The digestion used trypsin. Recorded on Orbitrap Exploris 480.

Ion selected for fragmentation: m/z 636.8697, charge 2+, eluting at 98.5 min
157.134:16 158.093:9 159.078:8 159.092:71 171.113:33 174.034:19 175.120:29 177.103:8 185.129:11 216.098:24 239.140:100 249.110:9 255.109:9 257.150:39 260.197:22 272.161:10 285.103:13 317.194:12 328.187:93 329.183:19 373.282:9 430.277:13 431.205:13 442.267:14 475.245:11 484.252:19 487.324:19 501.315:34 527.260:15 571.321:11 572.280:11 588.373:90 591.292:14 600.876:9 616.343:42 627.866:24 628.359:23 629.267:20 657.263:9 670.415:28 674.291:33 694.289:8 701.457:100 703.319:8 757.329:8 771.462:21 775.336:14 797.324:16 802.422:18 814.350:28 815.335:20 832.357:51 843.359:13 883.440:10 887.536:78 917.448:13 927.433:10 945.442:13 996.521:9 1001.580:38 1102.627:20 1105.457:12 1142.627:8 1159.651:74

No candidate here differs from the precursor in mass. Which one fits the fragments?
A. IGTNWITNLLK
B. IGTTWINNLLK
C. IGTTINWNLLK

Best fit: A
Looking at matched b and y ions, we get 12 for A, 8 for B and 8 for C.

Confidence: 99%
Peak annotations:
y2 260.197
y3 373.282
y4 487.324
y5 588.373
y6 701.457
y7 887.536
y8 1001.580
y9 1102.627
y10 1159.651
b2 171.113
b3 272.161
b5 572.280
y10-NH3 1142.627
y10-H2O 2+ 571.321
b8-NH3 883.440
b9-NH3 996.521
prec-H2O 2+ 627.866
prec-NH3 2+ 628.359
internal-GT 159.078
internal-TN 216.098
internal-ITN 329.183
internal-ITNL 442.267
immonium W 159.092